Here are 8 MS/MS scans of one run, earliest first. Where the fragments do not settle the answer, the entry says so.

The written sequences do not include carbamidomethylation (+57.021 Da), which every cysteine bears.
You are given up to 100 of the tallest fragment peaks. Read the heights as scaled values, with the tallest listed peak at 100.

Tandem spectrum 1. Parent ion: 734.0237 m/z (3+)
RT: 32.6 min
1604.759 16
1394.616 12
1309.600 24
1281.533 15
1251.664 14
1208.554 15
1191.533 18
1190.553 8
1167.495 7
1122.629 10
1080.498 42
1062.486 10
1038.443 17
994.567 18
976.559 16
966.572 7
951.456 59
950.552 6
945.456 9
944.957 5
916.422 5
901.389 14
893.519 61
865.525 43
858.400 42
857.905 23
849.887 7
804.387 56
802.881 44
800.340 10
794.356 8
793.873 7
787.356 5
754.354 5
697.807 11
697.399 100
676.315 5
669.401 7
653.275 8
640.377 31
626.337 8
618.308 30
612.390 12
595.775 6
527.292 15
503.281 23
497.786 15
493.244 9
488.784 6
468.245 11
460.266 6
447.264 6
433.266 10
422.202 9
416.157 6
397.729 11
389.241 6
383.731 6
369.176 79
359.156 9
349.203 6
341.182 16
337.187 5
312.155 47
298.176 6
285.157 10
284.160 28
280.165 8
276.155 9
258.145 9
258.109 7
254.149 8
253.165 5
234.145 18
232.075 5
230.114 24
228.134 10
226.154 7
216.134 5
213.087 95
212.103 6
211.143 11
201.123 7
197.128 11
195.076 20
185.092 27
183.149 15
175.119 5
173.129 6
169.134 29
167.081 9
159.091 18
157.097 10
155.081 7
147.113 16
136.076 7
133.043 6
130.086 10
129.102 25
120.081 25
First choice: (+27.99)-SPVGVQPILNEHTFCAGMSK, highly likely, 85%
Error: +1.8 ppm | Share of listed intensity explained: 42% | Taxon: Homo sapiens
Annotation:
mz,ion
147.11,y1
234.15,y2
422.20,y4
493.24,y5
653.28,y6
800.34,y7
901.39,y8
1038.44,y9
1167.50,y10
1281.53,y11
1394.62,y12
697.81,y12++
754.35,y13++
1604.76,y14
802.88,y14++
944.96,y17++
213.09,b2
312.16,b3
369.18,b4
468.25,b5
129.10,y1-H2O
130.09,y1-NH3
216.13,y2-H2O
793.87,y14-H2O++
857.91,y15-H2O++
858.40,y15-NH3++
195.08,b2-H2O
185.09,a2
284.16,a3
341.18,a4
254.15,internal-PVG
285.16,internal-GVQ
120.08,imm F
133.04,imm C(cam)
945.46,y17++ M+1

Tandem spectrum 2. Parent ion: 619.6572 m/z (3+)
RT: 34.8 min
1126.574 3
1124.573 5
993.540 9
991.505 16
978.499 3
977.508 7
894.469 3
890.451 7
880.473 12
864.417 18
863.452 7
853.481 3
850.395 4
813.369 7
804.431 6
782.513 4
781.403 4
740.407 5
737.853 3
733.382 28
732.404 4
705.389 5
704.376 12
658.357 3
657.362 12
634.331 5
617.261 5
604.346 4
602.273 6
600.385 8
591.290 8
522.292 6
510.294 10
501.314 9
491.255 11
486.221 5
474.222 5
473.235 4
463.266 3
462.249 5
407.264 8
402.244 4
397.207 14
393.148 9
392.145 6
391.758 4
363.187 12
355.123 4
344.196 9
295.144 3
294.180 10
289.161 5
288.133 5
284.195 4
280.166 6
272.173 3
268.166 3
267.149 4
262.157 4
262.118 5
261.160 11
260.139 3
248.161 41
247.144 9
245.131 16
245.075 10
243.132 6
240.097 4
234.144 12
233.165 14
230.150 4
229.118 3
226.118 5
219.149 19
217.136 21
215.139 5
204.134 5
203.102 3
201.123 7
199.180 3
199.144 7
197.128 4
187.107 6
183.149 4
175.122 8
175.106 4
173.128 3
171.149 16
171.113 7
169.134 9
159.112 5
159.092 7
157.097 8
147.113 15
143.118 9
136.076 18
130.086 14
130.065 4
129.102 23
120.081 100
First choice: FNKPFVFLMIEQN(+0.98)TK, almost certain, 99%
Error: -2.4 ppm | Share of listed intensity explained: 40% | Taxon: Homo sapiens
Annotation:
mz,ion
147.11,y1
248.16,y2
363.19,y3
491.26,y4
733.38,y6
864.42,y7
977.51,y8
1124.57,y9
262.12,b2
634.33,b5
880.47,b7
993.54,b8
129.10,y1-H2O
130.09,y1-NH3
230.15,y2-H2O
473.24,y4-H2O
474.22,y4-NH3
602.27,y5-H2O
863.45,b7-NH3
344.20,internal-PFV
486.22,internal-IEQN(+0.98)
604.35,internal-PFVFL
120.08,imm F

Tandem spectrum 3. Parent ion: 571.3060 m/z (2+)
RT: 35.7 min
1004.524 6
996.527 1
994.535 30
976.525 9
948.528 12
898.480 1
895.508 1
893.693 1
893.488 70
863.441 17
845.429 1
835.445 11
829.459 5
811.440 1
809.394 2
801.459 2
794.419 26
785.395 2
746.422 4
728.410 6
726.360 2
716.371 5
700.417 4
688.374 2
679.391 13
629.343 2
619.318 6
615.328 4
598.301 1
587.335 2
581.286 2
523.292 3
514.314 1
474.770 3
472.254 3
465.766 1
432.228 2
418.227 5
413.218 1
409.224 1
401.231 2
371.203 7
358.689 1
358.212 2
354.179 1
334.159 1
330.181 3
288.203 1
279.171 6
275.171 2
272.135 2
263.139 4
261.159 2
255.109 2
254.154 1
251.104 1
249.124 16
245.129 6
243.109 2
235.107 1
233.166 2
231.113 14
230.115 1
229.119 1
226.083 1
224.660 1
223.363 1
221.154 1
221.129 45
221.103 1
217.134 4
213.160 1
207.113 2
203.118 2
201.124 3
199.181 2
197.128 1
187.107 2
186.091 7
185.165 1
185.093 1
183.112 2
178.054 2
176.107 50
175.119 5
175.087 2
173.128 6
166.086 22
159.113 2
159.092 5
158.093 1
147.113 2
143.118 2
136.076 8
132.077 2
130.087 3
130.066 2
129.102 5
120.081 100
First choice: FTVDRPFLF, almost certain, 99%
Error: +0.6 ppm | Share of listed intensity explained: 70% | Taxon: Homo sapiens
Annotation:
mz,ion
166.09,y1
279.17,y2
523.29,y4
679.39,y5
794.42,y6
893.49,y7
994.54,y8
249.12,b2
619.32,b5
716.37,b6
358.69,b6++
863.44,b7
432.23,b7++
976.53,b8
261.16,y2-H2O
231.11,b2-H2O
330.18,b3-H2O
845.43,b7-H2O
221.13,a2
688.37,a6
835.45,a7
948.53,a8
173.13,internal-TV-CO
183.11,internal-TV-H2O
201.12,internal-TV
217.13,internal-PF-CO
245.13,internal-PF
272.14,internal-DR
358.21,internal-PFL
371.20,internal-VDR
401.23,internal-RPF
472.25,internal-TVDR
514.31,internal-RPFL
120.08,imm F

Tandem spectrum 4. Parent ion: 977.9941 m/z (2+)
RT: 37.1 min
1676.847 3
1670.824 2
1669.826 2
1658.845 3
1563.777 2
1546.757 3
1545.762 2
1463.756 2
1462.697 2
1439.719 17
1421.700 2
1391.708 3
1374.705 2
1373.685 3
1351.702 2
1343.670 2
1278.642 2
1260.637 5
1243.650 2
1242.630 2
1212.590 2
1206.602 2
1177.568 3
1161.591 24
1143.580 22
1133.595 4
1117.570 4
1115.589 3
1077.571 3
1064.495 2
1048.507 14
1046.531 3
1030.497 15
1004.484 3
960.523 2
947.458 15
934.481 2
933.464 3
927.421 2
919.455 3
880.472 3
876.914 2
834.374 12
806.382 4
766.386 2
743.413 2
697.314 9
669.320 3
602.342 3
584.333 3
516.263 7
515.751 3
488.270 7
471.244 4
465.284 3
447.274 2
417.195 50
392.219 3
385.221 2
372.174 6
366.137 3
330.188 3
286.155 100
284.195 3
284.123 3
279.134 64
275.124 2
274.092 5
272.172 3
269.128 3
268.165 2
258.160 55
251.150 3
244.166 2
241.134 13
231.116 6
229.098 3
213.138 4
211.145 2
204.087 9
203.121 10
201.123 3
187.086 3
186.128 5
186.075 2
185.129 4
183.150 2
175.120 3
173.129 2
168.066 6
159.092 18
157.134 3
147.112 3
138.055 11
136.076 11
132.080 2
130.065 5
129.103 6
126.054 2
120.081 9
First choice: WVMVPMMSLHHLTIPY, almost certain, 99%
Error: +3.5 ppm | Share of listed intensity explained: 55% | Taxon: Homo sapiens
Annotation:
mz,ion
279.13,y2
392.22,y3
743.41,y6
880.47,y7
1439.72,y12
1669.83,y14
286.16,b2
417.20,b3
516.26,b4
1563.78,b13
1676.85,b14
488.27,y8-H2O++
1421.70,y12-H2O
1545.76,b13-H2O
1658.85,b14-H2O
258.16,a2
173.13,internal-SL-CO
183.15,internal-IP-CO
201.12,internal-SL
203.12,internal-VM-CO
211.15,internal-IP
231.12,internal-VM
251.15,internal-LH
275.12,internal-HH
465.28,internal-HLTI
697.31,internal-PMMSLH
136.08,imm Y
159.09,imm W
1546.76,b13-H2O M+1
1670.82,y14 M+1

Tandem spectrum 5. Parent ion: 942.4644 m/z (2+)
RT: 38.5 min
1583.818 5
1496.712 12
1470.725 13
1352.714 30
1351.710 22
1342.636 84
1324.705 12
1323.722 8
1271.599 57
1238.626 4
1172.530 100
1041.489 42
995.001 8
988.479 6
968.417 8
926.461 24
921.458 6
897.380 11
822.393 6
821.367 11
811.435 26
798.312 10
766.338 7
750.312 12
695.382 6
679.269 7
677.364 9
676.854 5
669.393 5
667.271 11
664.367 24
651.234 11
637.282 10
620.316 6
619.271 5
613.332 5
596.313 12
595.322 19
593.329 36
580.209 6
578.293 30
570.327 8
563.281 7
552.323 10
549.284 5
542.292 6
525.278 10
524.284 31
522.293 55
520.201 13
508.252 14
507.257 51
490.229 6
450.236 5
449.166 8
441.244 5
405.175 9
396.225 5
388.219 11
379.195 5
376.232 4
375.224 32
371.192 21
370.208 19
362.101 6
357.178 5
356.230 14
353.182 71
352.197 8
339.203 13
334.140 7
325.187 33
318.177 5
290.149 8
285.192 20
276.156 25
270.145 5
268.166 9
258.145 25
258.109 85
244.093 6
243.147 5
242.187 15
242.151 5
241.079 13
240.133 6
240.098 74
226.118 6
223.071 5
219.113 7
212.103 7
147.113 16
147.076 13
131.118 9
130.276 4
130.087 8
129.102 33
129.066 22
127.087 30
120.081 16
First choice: EQLK(+43.01)AVMDDFAAFVEK, highly likely, 90%
Error: +0.4 ppm | Share of listed intensity explained: 60% | Taxon: Homo sapiens
Annotation:
mz,ion
147.11,y1
276.16,y2
375.22,y3
522.29,y4
593.33,y5
664.37,y6
811.44,y7
926.46,y8
1041.49,y9
1172.53,y10
1271.60,y11
1342.64,y12
258.11,b2
371.19,b3
542.29,b4
613.33,b5
129.10,y1-H2O
130.09,y1-NH3
258.15,y2-H2O
1496.71,y13-NH3
240.10,b2-H2O
241.08,b2-NH3
353.18,b3-H2O
524.28,b4-H2O
595.32,b5-H2O
219.11,internal-FA
242.15,internal-QL
243.15,internal-K(+43.01)A
285.19,internal-LK(+43.01)
290.15,internal-FAA
334.14,internal-DFA
356.23,internal-LK(+43.01)A
362.10,internal-MDD
405.18,internal-DFAA
449.17,internal-DDFA
120.08,imm F

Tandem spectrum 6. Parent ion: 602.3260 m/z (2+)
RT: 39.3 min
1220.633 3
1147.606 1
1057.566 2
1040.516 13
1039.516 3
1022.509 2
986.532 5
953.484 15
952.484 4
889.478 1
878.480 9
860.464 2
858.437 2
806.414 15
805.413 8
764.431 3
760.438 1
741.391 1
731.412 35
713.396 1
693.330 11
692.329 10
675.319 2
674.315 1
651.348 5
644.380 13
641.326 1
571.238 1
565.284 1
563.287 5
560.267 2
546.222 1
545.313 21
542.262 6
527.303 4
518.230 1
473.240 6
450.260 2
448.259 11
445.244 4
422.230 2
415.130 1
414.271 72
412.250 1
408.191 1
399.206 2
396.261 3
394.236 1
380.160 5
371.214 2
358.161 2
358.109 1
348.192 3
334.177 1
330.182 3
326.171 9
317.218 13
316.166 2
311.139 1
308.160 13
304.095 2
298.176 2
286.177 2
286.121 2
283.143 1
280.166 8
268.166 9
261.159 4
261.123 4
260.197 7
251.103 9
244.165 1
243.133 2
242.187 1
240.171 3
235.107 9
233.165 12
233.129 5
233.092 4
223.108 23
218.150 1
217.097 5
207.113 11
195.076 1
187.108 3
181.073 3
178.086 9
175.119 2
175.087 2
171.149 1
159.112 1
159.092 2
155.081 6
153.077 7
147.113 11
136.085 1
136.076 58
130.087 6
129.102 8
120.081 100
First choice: (-18.01)-ETLFSVMPGLK, more likely than not, 75%
Annotation:
mz,ion
147.11,y1
260.20,y2
317.22,y3
414.27,y4
545.31,y5
644.38,y6
731.41,y7
878.48,y8
326.17,b3
473.24,b4
560.27,b5
129.10,y1-H2O
130.09,y1-NH3
242.19,y2-H2O
396.26,y4-H2O
713.40,y7-H2O
860.46,y8-H2O
195.08,b2-H2O
308.16,b3-H2O
542.26,b5-H2O
641.33,b6-H2O
298.18,a3
445.24,a4
155.08,internal-PG
159.11,internal-SV-CO
187.11,internal-SV
207.11,internal-FS-CO
217.10,internal-FS-H2O
233.17,internal-LF-CO
235.11,internal-FS
261.16,internal-LF
268.17,internal-PGL
286.12,internal-MPG
316.17,internal-FSV-H2O
330.18,internal-LFS-H2O
334.18,internal-FSV
348.19,internal-LFS
399.21,internal-MPGL
120.08,imm F

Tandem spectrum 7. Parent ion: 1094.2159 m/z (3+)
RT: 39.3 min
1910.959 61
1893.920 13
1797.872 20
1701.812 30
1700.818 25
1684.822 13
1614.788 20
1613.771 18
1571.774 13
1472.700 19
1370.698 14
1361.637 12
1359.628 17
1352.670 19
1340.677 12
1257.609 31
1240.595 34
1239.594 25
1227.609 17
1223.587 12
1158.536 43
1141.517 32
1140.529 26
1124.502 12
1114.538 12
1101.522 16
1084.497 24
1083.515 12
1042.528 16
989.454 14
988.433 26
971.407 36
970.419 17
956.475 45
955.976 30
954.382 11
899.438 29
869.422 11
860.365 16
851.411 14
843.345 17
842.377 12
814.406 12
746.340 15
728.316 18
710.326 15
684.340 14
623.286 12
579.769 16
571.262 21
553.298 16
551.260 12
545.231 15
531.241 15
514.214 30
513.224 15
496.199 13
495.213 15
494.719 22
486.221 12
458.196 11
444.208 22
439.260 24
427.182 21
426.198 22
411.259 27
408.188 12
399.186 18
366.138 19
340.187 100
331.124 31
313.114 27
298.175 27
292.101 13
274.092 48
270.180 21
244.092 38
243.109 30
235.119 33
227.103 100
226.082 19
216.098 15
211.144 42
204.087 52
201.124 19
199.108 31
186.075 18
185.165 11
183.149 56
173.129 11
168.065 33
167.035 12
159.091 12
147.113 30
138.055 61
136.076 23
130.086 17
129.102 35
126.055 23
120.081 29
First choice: QDSLSSQNQLGVLPLSWD(-18.01)IPELVNM(+15.99)GQWK, about even, 55%; or QDSLSSQNQLGVLPLSWDIPE(-18.01)LVNM(+15.99)GQWK, less likely, 20%
Localization is not certain.
Annotation, taking the likeliest candidate:
mz,ion
147.11,y1
1613.77,y13
1700.82,y14
1910.96,y16
955.98,y16++
244.09,b2
331.12,b3
444.21,b4
531.24,b5
746.34,b7
860.37,b8
988.43,b9
1101.52,b10
1158.54,b11
1257.61,b12
1370.70,b13
129.10,y1-H2O
130.09,y1-NH3
1893.92,y16-NH3
226.08,b2-H2O
313.11,b3-H2O
426.20,b4-H2O
427.18,b4-NH3
513.22,b5-H2O
514.21,b5-NH3
728.32,b7-H2O
843.35,b8-NH3
970.42,b9-H2O
971.41,b9-NH3
1083.52,b10-H2O
1084.50,b10-NH3
1140.53,b11-H2O
1141.52,b11-NH3
1239.59,b12-H2O
1240.60,b12-NH3
1352.67,b13-H2O
216.10,a2
270.18,internal-LGV
298.18,internal-PLS
340.19,internal-IPE
411.26,internal-LPLS
458.20,internal-SQNQ
553.30,internal-PELVN
159.09,imm W
956.48,y16++ M+1
1614.79,y13 M+1
1701.81,y14 M+1

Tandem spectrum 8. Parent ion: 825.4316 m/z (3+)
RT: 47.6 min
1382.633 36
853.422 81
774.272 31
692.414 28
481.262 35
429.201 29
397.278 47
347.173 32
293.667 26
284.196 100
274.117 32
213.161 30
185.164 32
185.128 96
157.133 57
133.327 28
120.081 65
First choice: none found

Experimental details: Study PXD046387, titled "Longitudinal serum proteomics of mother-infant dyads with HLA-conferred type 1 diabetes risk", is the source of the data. In terms of species, the sample is from Homo sapiens. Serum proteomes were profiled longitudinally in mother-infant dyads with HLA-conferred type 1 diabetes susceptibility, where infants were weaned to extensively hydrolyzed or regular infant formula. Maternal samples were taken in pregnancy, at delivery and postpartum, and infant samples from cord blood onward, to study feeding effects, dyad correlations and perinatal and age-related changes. Recorded for this sample: material: serum; clinical group: HLA-conferred type 1 diabetes risk; time: time of delivery. Digested with trypsin. Mass spectrometer: Q Exactive HF. Fragmentation method: HCD.